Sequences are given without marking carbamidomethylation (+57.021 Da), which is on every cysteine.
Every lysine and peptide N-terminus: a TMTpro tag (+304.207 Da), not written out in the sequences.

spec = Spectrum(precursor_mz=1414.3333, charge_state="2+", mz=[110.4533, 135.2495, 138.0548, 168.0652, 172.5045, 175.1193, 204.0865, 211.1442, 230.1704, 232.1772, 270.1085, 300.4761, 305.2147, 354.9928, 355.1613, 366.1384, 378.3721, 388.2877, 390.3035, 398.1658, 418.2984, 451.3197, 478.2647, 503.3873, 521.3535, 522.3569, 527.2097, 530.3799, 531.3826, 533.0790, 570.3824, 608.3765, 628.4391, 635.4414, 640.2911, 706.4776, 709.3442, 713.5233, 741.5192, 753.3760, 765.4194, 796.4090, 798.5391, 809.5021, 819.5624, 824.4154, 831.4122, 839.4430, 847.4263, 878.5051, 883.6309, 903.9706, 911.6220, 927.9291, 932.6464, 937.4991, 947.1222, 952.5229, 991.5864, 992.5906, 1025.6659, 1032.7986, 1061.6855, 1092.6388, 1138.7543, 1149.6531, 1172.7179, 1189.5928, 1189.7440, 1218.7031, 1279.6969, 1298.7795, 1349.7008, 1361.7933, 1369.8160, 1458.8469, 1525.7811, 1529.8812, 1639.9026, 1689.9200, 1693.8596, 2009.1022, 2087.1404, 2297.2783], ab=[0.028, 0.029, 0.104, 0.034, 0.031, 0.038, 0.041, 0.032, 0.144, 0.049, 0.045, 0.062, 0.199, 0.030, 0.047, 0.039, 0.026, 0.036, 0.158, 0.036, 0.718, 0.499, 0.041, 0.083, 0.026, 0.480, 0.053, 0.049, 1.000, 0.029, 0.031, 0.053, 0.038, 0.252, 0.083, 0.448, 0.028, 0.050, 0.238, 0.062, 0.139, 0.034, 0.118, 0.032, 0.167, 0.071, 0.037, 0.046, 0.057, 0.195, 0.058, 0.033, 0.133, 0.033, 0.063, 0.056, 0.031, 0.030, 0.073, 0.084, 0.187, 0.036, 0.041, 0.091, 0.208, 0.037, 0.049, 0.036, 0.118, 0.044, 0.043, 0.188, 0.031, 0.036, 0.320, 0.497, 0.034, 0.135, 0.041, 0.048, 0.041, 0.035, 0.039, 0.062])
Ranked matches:
#1 LLPIGLNICAPGDQELIALAK	99%
Molecular formula: C116[13C]14H221N27[15N]4O35S
Share of listed intensity explained: 74%
Backbone bonds with an ion: 19 of 20
Protein: Ryanodine receptor 2 (RYR2, A0A9F5IKN2)
Precursor neutral mass: 2826.652 Da
Peak labels:
y1	451.3197
y2	522.3569
y3	635.4414
y4	706.4776
y5	819.5624
y6	932.6464
y7	1061.6855
y8	1189.7440
y10	1361.7933
y11	1458.8469
y12	1529.8812
y13	1689.9200
y17	2087.1404
y19	2297.2783
b1	418.2984
b2	531.3826
b3	628.4391
b4	741.5192
b5	798.5391
b6	911.6220
b7	1025.6659
b8	1138.7543
b9	1298.7795
b10	1369.8160
b16	2009.1022
y8-NH3	1172.7179
a1	390.3035
a2	503.3873
a4	713.5233
a6	883.6309
internal LP	211.1442
internal PGD	270.1085
internal PGDQ	398.1658
internal PGDQE	527.2097
internal PIGLNI	608.3765
internal PGDQEL	640.2911
whole tag	305.2147

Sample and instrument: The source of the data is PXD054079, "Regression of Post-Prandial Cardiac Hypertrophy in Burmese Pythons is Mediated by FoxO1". Origin (species): Python bivittatus. Digestion was done with trypsin. Spectrometer: Q Exactive HF-X. Charge deconvolution was applied to those fragments whose charge was readable.